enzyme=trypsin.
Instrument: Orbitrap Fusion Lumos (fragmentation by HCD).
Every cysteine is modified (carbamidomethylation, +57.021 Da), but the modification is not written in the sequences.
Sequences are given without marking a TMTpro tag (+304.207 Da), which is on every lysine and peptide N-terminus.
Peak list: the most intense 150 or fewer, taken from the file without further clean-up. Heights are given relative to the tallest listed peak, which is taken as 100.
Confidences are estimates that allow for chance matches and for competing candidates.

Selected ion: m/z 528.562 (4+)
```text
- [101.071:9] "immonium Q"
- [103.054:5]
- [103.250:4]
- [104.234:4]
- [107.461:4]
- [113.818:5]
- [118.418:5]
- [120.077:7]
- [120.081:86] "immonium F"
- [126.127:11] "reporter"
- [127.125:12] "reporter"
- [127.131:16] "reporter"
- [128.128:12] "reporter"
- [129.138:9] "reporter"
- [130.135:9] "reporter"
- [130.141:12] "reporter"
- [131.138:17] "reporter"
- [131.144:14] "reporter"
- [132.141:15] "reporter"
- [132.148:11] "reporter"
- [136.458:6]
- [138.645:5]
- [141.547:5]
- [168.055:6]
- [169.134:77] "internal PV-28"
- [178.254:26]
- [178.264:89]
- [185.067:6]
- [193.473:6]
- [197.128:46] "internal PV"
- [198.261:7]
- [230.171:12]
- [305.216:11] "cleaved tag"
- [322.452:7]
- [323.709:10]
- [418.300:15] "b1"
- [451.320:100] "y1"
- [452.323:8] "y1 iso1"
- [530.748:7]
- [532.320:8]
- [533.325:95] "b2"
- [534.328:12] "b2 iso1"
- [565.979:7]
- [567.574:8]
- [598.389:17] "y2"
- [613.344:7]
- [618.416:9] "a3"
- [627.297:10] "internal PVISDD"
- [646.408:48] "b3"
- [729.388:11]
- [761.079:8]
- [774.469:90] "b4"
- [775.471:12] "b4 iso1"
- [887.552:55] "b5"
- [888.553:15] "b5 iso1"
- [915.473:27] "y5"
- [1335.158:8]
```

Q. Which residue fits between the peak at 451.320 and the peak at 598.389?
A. The step is 147.069; phenylalanine (F) has residue mass 147.068 and matches it.

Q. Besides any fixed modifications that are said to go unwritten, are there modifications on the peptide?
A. No reportable modification.

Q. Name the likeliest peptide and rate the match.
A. LDIQLPVISDDFK [very high]

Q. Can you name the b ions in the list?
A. b1, b2, b3, b4 and b5.